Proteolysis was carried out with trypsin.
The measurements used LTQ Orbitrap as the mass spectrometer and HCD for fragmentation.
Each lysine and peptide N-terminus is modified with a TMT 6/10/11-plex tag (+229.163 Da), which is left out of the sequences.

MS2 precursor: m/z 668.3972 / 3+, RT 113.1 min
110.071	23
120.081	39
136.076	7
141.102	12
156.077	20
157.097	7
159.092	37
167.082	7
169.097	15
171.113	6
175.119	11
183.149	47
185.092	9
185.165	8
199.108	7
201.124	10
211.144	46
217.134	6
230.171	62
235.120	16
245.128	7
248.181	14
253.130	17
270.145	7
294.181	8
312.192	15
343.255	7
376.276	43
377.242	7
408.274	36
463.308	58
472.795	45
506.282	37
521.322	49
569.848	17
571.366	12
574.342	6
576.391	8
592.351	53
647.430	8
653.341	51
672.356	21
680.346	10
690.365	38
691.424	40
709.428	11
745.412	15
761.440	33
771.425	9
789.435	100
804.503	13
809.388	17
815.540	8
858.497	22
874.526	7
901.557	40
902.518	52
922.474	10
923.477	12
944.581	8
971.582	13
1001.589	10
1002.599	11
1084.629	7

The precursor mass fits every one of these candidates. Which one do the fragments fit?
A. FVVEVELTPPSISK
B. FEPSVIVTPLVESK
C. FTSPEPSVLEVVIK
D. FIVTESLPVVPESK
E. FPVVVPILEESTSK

B fits best.

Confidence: 99%
Ion assignments:
376.28 y1
463.31 y2
592.35 y3
691.42 y4
804.50 y5
901.56 y6
1002.60 y7
377.24 b1
506.28 b2
690.37 b4
789.44 b5
902.52 b6
1001.59 b7
574.34 y3-H2O
672.36 b4-H2O
771.43 b5-H2O
1084.63 b8-H2O
761.44 a5
874.53 a6
157.10 internal PS-CO
167.08 internal PS-H2O
171.11 internal TP-CO
183.15 internal PL-CO
185.09 internal PS
199.11 internal TP
201.12 internal VT
211.14 internal PL
294.18 internal TPL-H2O
312.19 internal TPL
120.08 immonium F
230.17 whole tag